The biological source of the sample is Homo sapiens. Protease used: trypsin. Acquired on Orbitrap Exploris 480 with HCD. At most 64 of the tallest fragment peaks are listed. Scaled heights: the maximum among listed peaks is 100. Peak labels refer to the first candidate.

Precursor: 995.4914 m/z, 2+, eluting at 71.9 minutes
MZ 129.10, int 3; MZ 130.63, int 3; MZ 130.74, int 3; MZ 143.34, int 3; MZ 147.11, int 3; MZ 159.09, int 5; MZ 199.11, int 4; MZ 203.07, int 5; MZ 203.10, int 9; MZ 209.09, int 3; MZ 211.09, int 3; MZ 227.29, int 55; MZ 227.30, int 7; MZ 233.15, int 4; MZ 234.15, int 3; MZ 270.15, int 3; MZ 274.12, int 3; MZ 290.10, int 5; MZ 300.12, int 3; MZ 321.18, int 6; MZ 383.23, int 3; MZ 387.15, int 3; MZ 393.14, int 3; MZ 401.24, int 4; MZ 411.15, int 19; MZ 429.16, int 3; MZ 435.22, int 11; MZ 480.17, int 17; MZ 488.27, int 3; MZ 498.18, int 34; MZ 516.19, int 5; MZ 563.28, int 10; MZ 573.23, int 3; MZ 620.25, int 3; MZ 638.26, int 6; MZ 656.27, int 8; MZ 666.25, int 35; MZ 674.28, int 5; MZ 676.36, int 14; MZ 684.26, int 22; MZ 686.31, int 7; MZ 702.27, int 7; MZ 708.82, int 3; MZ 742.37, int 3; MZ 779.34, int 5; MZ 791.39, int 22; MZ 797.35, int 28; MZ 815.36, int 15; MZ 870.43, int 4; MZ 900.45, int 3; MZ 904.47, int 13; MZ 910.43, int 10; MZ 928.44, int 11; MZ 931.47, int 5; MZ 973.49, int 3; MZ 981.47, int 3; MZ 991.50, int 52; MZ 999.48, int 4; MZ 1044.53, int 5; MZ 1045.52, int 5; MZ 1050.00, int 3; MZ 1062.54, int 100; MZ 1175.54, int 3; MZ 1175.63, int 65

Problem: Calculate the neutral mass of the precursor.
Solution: The m/z less the proton mass (1.00728), all multiplied by 2, is 1988.968 Da.

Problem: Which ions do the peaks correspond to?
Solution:
| m/z | ion |
|---|---|
| 147.11 | y1 +K |
| 234.15 | y2 +S |
| 321.18 | y3 +S |
| 435.22 | y4 +N |
| 563.28 | y5 +Q |
| 676.36 | y6 +L |
| 791.39 | y7 +D |
| 904.47 | y8 +L |
| 991.50 | y9 +S |
| 1062.54 | y10 +A |
| 1175.63 | y11 +I |
| 429.16 | b4 |
| 516.19 | b5 +S |
| 702.27 | b6 +W |
| 815.36 | b7 +L |
| 928.44 | b8 +I |
| 999.48 | b9 +A |
| 129.10 | y1-18 |
| 973.49 | y9-18 |
| 1044.53 | y10-18 |
| 1045.52 | y10-17 |
| 209.09 | b2-18 |
| 411.15 | b4-18 |
| 498.18 | b5-18 |
| 684.26 | b6-18 |
| 797.35 | b7-18 |
| 910.43 | b8-18 |
| 981.47 | b9-18 |
| 199.11 | a2 |
| 674.28 | a6 |
| 900.45 | a8 |
| 203.07 | internal SD |
| 274.12 | internal SW |
| 290.10 | internal SDS |
| 300.12 | internal PSD |
| 387.15 | internal PSDS |
| 573.23 | internal PSDSW |
| 686.31 | internal PSDSWL |
| 159.09 | Imm-W |

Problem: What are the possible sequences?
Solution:
#1 EPSDSWLIASLDLQNSSK | 99%

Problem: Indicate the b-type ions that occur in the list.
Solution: b4, b5, b6, b7, b8 and b9.

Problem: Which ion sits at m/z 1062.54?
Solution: At m/z 1062.54 the ion is y10, which denotes the last 10 residues (ASLDLQNSSK), charge 1+.

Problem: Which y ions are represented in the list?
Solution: y1, y2, y3, y4, y5, y6, y7, y8, y9, y10 and y11.

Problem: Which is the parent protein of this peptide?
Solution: MAM domain-containing protein 2 (MAMDC2, Q7Z304), residues 120 to 137.